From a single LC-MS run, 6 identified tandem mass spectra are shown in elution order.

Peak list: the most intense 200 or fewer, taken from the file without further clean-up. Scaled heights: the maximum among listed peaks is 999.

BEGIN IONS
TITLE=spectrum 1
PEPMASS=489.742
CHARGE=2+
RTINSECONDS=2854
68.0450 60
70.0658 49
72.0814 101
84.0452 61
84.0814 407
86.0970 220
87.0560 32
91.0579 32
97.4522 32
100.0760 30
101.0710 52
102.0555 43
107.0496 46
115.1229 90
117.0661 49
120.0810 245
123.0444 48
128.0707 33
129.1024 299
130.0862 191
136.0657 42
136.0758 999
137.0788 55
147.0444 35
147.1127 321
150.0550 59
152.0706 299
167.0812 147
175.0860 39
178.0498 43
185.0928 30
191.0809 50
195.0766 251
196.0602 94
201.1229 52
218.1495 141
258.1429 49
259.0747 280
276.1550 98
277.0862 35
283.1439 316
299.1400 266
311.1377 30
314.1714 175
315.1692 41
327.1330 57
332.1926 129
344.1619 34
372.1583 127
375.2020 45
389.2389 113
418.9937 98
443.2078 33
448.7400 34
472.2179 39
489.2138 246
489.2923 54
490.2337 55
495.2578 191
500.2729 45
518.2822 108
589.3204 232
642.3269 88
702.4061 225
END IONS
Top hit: EM(+15.99)LAEIEK (almost certain)
Calculated mass: 977.4739 Da
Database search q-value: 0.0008
Peak annotations:
ion	m/z
imm E-H2O	84.0452
imm K-NH3	84.0814
imm L/I	86.0970
a1	102.0555
y1-H2O	129.1024
y1-NH3	130.0862
y1	147.1127
y2-H2O	258.1429
b2-H2O	259.0747
y2	276.1550
b2	277.0862
internal LAE	314.1714
b3-H2O	372.1583
y3	389.2389
y4-H2O	500.2729
y4	518.2822
y5	589.3204
y6	702.4061

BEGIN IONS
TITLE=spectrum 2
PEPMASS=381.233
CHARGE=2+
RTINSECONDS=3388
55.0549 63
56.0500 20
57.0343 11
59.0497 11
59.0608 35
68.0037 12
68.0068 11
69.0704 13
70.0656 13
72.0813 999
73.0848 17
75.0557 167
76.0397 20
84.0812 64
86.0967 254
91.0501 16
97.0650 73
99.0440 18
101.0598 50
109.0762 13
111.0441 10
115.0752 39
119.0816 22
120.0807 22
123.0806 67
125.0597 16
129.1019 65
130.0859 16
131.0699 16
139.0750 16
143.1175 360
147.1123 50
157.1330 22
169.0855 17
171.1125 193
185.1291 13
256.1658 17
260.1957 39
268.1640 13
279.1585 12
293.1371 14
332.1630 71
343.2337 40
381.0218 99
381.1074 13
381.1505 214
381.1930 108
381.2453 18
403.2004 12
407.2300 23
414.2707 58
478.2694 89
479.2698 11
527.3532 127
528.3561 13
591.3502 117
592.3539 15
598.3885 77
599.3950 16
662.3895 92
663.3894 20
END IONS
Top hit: VALAM(+15.99)LK (almost certain)
Calculated mass: 760.4517 Da
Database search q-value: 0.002
Peak annotations:
ion	m/z
imm V	72.0813
imm V+i	73.0848
imm K-NH3	84.0812
imm L/I	86.0967
y1-H2O	129.1019
y1-NH3	130.0859
a2	143.1175
y1	147.1123
internal AL-CO	157.1330
b2	171.1125
internal AL	185.1291
internal ALA	256.1658
y2	260.1957
internal LAM(+15.99)	332.1630
y3-CH4SO	343.2337
internal ALAM(+15.99)	403.2004
y3	407.2300
y4-CH4SO	414.2707
y4	478.2694
y4+i	479.2698
y5-CH4SO	527.3532
y5-CH4SO+i	528.3561
y5	591.3502
y5+i	592.3539
y6-CH4SO	598.3885
y6-CH4SO+i	599.3950
y6	662.3895
y6+i	663.3894

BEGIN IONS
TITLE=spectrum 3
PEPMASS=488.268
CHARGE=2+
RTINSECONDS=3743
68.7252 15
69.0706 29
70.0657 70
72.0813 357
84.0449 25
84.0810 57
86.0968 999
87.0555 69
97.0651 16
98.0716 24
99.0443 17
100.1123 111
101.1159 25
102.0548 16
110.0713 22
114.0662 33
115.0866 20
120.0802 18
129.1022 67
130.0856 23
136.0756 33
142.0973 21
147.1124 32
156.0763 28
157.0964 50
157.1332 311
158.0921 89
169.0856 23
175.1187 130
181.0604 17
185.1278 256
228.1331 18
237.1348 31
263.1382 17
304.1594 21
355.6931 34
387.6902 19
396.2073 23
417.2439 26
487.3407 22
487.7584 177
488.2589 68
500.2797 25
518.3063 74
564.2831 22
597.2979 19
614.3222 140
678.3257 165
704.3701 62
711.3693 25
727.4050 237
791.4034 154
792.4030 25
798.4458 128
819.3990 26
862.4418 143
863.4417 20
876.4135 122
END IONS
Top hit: IALNM(+15.99)IER (almost certain)
Calculated mass: 974.5219 Da
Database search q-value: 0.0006
Peak annotations:
ion	m/z
imm E-H2O	84.0449
imm L/I	86.0968
imm N	87.0555
imm E	102.0548
a2	157.1332
y1-NH3	158.0921
y1	175.1187
b2	185.1278
internal LN	228.1331
y2	304.1594
y6-NH3²⁺	387.6902
y6²⁺	396.2073
y3	417.2439
y4-CH4SO	500.2797
y4	564.2831
y5-CH4SO	614.3222
y5	678.3257
y6-CH4SO	727.4050
y6	791.4034
y6+i	792.4030
y7-CH4SO	798.4458
y7	862.4418
y7+i	863.4417

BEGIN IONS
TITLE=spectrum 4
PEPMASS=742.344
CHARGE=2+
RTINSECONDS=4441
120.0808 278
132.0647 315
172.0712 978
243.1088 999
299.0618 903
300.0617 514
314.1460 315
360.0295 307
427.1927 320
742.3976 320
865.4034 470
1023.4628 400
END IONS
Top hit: GNAAFSAGNFEEAAK (highly likely)
Calculated mass: 1482.6739 Da
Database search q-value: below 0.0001
Peak annotations:
ion	m/z
imm F	120.0808
b2	172.0712
b3	243.1088
b4	314.1460
y8	865.4034
y10	1023.4628

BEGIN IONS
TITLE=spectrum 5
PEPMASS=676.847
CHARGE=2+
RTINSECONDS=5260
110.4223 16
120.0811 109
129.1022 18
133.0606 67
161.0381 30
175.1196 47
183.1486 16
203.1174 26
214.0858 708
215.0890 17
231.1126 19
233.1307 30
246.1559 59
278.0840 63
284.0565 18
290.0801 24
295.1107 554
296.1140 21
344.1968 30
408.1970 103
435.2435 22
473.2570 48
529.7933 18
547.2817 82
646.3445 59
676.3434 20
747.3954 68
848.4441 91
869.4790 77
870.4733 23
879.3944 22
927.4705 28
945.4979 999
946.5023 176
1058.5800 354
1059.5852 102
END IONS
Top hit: FM(+15.99)LPTTVTAEAR (almost certain)
Calculated mass: 1351.6806 Da
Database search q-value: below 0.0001
Peak annotations:
ion	m/z
imm F	120.0811
y1	175.1196
b2-CH4SO	231.1126
y2	246.1559
b2	295.1107
b2+i	296.1140
b3-CH4SO	344.1968
b3	408.1970
y9²⁺	473.2570
y10²⁺	529.7933
y5	547.2817
y6	646.3445
y7	747.3954
y8	848.4441
y9	945.4979
y9+i	946.5023
y10	1058.5800
y10+i	1059.5852

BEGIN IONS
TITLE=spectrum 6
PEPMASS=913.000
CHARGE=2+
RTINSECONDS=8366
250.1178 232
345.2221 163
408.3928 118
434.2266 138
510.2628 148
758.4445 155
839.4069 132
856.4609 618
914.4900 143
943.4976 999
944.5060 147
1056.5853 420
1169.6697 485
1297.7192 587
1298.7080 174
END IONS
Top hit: AAAGTGVQLLSPLWDIGR (highly likely)
Calculated mass: 1823.9894 Da
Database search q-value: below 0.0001
Peak annotations:
ion	m/z
y3	345.2221
b7-H2O	510.2628
y7	856.4609
y8	943.4976
y8+i	944.5060
y9	1056.5853
y10	1169.6697
y11	1297.7192

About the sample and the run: Biological source: Chlamydomonas reinhardtii. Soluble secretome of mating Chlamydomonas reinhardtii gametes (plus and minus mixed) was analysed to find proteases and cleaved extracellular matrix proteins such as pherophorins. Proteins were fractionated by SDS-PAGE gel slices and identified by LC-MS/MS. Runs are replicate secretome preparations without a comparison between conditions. Enzymatic digestion was performed using trypsin. Acquisition instrument: Orbitrap Fusion.